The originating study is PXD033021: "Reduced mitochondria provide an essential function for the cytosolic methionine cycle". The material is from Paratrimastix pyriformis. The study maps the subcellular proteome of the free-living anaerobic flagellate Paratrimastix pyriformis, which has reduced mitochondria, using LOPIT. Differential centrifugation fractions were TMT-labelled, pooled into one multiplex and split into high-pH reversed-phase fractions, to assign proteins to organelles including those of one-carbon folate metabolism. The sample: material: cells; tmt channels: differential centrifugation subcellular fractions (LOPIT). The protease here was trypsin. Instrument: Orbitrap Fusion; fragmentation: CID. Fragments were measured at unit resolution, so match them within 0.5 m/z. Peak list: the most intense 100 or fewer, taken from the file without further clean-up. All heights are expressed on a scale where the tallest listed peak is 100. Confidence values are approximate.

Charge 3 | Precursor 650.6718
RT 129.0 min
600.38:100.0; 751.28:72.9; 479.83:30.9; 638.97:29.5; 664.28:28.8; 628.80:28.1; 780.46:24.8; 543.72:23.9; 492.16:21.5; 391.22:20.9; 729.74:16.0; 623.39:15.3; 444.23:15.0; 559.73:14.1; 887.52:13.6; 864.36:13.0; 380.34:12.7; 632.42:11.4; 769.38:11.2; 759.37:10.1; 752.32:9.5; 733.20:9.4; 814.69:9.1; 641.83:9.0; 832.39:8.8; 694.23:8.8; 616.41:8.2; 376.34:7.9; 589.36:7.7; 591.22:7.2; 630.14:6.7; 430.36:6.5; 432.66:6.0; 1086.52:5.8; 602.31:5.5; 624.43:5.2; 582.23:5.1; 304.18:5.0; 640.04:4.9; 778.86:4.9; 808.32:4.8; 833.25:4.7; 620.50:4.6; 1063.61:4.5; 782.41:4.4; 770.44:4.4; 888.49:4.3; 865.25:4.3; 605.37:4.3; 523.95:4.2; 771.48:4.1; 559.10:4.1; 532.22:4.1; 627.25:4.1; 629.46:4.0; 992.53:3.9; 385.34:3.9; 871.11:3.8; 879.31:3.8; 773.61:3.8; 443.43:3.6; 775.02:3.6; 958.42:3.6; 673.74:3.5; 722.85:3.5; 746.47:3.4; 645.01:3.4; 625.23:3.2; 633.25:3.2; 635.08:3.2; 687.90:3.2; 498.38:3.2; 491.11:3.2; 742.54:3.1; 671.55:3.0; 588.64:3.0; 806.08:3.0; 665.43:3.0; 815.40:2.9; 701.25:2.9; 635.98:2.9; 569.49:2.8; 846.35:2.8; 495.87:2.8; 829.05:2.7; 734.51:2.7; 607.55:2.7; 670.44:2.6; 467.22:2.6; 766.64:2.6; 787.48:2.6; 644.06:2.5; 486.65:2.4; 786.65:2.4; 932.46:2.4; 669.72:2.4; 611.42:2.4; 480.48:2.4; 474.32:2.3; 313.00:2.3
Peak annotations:
304.18,y2 +ER
391.22,y3 +S
492.16,y4 +T
694.23,y6 +AM
751.28,y7 +G
864.36,y8 +L
992.53,y9 +Q
532.22,y10(2+) +A
589.36,b3 +(tmt)-DLM
759.37,b5 +GL
380.34,b5(2+)
887.52,b6 +Q
444.23,b6(2+)
958.42,b7 +A
479.83,b7(2+)
1086.52,b8 +Q
543.72,b8(2+)
600.38,b9(2+) +L
628.80,b10(2+) +G
664.28,b11(2+) +A
729.74,b12(2+) +M
780.46,b13(2+) +T
733.20,y7-H2O
752.32,y7 isotope
865.25,y8 isotope
Ranking:
1. (tmt)-DLMGLQAQLGAMTSER (almost certain)
Modifications: a TMT 6/10/11-plex tag on the N-terminus
Matched intensity: 58%
Cleavages seen: 11 of 15
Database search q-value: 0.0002
Neutral mass: 1948.994 Da
Stretches of unproven order: D1-M3, G4-L5, E15-R16